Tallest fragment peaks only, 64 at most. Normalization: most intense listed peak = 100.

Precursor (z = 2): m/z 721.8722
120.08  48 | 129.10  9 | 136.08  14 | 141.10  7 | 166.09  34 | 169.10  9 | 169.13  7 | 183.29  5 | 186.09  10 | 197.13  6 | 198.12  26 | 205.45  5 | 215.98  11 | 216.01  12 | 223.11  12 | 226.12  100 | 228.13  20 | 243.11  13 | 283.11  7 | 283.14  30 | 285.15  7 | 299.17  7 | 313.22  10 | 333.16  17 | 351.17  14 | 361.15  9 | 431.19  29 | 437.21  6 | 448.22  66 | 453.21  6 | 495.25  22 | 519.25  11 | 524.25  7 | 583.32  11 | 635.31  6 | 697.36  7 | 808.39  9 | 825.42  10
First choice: AGVLGNANQVAPQGF (99%)
Calculated mass: 1441.7314 Da
Error: -1.1 ppm
Measured neutral mass: 1441.730 Da
Specificity: one end was not made by the enzyme
Residues whose order the peaks leave open: A1-V3, L4-A7
Ion assignments:
120.08  immonium F
141.10  int. AP-CO
166.09  y1+
169.10  int. AP
186.09  int. NA
198.12  int. PQ-CO
223.11  y2+
226.12  int. PQ
228.13  b3+
243.11  int. NQ
283.14  int. PQG
285.15  int. LGN
299.17  int. QVA
333.16  y3-H2O+
351.17  y3+
431.19  y4-NH3+
448.22  y4+
495.25  b6-NH3+
519.25  y5+
583.32  b7+
697.36  b8+
808.39  b9-NH3+
825.42  b9+

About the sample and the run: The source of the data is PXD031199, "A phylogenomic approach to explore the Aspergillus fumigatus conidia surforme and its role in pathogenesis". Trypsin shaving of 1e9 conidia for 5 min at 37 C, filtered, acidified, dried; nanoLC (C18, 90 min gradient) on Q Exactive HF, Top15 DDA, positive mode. Conditions of this sample: material: conidial surface peptides (trypsin shaving); medium: potato dextrose agar. Peptides were produced with trypsin as the protease. Note that the instrument was Q Exactive HF.